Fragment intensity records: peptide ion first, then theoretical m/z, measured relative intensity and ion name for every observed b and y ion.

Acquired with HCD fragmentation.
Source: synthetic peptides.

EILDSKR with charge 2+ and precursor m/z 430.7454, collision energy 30
175.1190	210	y1
243.1339	160	b2
253.1401	80	y4²⁺
303.2139	60	y2
309.6821	330	y5²⁺
366.2242	60	y6²⁺
390.2459	460	y3
505.2729	689	y4
618.3569	999	y5
686.3719	10	b6
731.4410	20	y6

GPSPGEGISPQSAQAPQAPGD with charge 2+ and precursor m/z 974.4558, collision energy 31
155.0815	130	b2
242.1135	30	b3
288.1190	999	y3
359.1561	230	y4
525.2303	30	b6
584.2675	370	y6
655.3046	60	y7
695.3359	100	b8
782.3679	120	b9
783.3632	30	y8
1007.4792	30	b11
1165.5483	60	b13
1166.5437	70	y12
1293.6069	60	b14
1364.6440	150	b15
1589.7554	30	b17
1660.7925	90	b18

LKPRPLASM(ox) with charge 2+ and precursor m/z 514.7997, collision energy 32
166.0532	110	y1
242.1863	80	b2
253.0853	70	y2
324.1224	10	y3
394.2102	40	y7²⁺
458.2577	40	y8²⁺
495.3402	20	b4
534.2592	40	y5
690.3604	10	y6
776.5141	60	b7
787.4131	999	y7
863.5461	30	b8

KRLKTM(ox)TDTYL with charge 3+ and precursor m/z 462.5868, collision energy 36
132.1019	999	y1
285.2033	80	b2
295.1652	70	y2
387.7364	60	b6²⁺
398.2874	30	b3
438.2602	130	b7²⁺
495.7737	290	b8²⁺
526.3824	140	b4
546.2975	210	b9²⁺
627.4301	70	b5
627.8292	40	b10²⁺
774.4655	60	b6
875.5131	40	b7
990.5401	60	b8

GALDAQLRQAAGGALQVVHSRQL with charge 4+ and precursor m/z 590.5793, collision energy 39
129.0659	240	b2
132.1019	80	y1
242.1499	360	b3
260.1605	30	y2
320.6799	350	y5²⁺
357.1768	50	b4
370.2141	150	y6²⁺
416.2616	90	y3
419.7483	90	y7²⁺
428.2140	50	b5
483.7776	70	y8²⁺
503.2936	539	y4
540.3196	100	y9²⁺
576.8096	40	b12²⁺
604.3489	30	y11²⁺
632.8597	60	y12²⁺
640.3525	999	y5
668.3782	160	y13²⁺
706.7224	70	y20³⁺
739.4210	949	y6
825.4577	90	b8
838.4894	649	y7
966.5479	509	y8
1079.6320	80	y9
1152.6119	270	b12
1280.6705	60	b14
1393.7546	30	b15

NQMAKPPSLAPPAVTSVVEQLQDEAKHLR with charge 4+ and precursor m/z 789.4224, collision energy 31
175.1190	158	y1
243.1088	263	b2
288.2030	66	y2
312.7007	39	y5²⁺
374.1493	118	b3
425.2619	118	y3
445.1864	53	b4
484.2551	26	b9²⁺
553.3569	39	y4
555.3067	66	y9²⁺
619.3360	53	y10²⁺
652.3450	105	b13²⁺
670.3341	39	b6
674.0322	118	y18³⁺
706.3832	999	y19³⁺
733.3915	79	y12²⁺
752.4030	53	b15²⁺
753.4366	92	y6
826.4418	79	y14²⁺
861.4694	210	y24³⁺
868.4636	145	y7
876.9656	145	y15²⁺
926.4998	118	y16²⁺
962.0184	92	y17²⁺
967.5030	66	b9
971.5269	53	y27³⁺
996.5221	171	y8
1010.5447	460	y18²⁺
1038.5400	342	b10
1059.0712	460	y19²⁺
1094.5897	53	y20²⁺
1109.6062	66	y9
1237.6648	66	y10
1291.7004	53	y24²⁺
1366.7074	66	y11

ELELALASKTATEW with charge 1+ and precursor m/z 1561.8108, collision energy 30
243.1339	270	b2
372.1765	330	b3
485.2606	230	b4
556.2977	999	b5
669.3818	490	b6
735.3672	330	y6
740.4189	450	b7
822.3992	380	y7
827.4509	150	b8
893.4363	240	y8
955.5459	90	b9
1056.5935	350	b10
1127.6306	120	b11
1228.6783	90	b12

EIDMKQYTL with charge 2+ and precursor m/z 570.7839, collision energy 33
132.1019	999	y1
233.1496	828	y2
243.1339	342	b2
309.1518	86	b5²⁺
358.1609	143	b3
506.2626	143	y8²⁺
524.2715	114	y4
652.3665	371	y5
745.3549	200	b6
783.4069	200	y6
898.4339	457	y7
908.4182	171	b7

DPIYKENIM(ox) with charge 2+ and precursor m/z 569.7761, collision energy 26
166.0532	470	y1
213.0870	270	b2
279.1373	100	y2
326.1711	290	b3
393.1802	20	y3
430.7111	20	b7²⁺
463.7362	60	y7²⁺
487.2531	20	b8²⁺
489.2344	90	b4
512.2626	250	y8²⁺
522.2228	40	y4
650.3178	300	y5
746.3719	30	b6
813.3811	999	y6
860.4149	140	b7
926.4652	340	y7
973.4989	250	b8

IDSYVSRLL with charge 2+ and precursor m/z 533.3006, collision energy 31
132.1019	30	y1
229.1183	380	b2
245.1860	40	y2
316.1503	120	b3
401.2871	50	y3
488.3191	410	y4
587.3875	609	y5
750.4509	250	y6
821.4152	50	b7
837.4828	999	y7
934.4993	150	b8
952.5098	669	y8

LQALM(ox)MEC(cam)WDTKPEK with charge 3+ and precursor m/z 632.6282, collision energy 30
147.1128	200	y1
242.1499	809	b2
276.1554	30	y2
301.6790	30	y5²⁺
313.1870	260	b3
373.2082	739	y3
452.2322	20	y7²⁺
501.3031	80	y4
532.2475	90	y8²⁺
573.3065	40	b5
596.7688	30	y9²⁺
602.3508	280	y5
662.2890	230	y10²⁺
717.3777	300	y6
735.8067	460	y11²⁺
792.3488	330	y12²⁺
827.8673	999	y13²⁺
833.3896	60	b7
891.8966	170	y14²⁺
903.4570	230	y7
1063.4877	300	y8
1192.5303	170	y9
1323.5708	180	y10
1470.6062	30	y11

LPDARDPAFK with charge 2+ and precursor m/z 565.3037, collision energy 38
147.1128	959	y1
211.1441	140	b2
277.1583	40	b5²⁺
294.1812	749	y2
326.1711	40	b3
365.2183	130	y3
383.1981	50	b7²⁺
402.7218	360	y7²⁺
418.7167	30	b8²⁺
460.2352	40	y8²⁺
462.2711	999	y4
508.7616	519	y9²⁺
553.3093	120	b5
577.2980	30	y5
668.3362	759	b6
733.3992	40	y6
765.3890	30	b7
804.4363	300	y7
836.4261	290	b8
919.4632	370	y8
983.4945	110	b9
1016.5160	310	y9